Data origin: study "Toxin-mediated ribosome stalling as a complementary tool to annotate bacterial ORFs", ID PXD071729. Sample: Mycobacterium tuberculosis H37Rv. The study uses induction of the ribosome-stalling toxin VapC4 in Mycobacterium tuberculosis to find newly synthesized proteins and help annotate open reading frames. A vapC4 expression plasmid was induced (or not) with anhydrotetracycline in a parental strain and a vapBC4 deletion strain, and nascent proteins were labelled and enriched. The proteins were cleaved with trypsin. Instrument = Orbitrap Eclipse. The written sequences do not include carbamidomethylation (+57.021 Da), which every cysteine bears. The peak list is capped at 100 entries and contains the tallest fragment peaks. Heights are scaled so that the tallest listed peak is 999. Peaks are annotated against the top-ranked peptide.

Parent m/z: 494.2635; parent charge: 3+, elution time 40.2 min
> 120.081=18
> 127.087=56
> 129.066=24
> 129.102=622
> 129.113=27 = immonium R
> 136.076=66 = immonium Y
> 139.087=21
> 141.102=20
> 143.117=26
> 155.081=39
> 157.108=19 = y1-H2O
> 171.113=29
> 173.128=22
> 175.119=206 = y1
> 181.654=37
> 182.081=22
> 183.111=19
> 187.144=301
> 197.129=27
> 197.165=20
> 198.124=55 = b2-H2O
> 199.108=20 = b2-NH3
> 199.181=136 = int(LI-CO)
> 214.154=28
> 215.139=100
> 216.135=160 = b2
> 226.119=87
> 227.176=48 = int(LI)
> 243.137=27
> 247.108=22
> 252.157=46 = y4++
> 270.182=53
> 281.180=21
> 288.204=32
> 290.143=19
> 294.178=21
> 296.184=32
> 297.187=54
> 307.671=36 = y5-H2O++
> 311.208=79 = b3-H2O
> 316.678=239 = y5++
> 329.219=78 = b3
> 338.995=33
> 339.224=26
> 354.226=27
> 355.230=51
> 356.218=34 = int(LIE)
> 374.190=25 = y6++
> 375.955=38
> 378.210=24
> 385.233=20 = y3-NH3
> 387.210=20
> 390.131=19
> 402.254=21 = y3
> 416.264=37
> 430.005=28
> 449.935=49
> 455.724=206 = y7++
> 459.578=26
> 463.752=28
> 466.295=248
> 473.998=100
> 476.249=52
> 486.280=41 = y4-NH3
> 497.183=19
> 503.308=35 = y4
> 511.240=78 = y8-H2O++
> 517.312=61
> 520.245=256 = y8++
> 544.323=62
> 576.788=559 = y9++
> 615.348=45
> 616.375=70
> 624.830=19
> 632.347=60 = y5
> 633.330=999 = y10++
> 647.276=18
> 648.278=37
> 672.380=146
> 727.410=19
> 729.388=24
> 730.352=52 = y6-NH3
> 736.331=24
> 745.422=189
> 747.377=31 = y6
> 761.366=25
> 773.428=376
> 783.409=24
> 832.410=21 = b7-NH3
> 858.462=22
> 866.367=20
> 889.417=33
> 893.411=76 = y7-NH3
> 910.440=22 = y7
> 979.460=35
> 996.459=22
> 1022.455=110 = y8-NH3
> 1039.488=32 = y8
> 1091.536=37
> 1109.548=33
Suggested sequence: SKLIEYDETARR (confidence 99%)
Molecular formula: C63H105N19O22 | Monoisotopic mass: 1479.7682 Da | Precursor error: +0.3 ppm | Matched intensity: 50% | Backbone bonds with an ion: 9 of 11 | Protein: Chaperonin GroEL 1 (groEL1, P9WPE9) | Protein positions: 2-13 | Protein's organism: Mycobacterium tuberculosis
Probable second peptide in the scan: TLTGAQQLR, 2+, precursor 494.28. Ions: b2 215.139, y2 288.204, y3 416.264, y4 544.323, y6 672.380, y7 773.428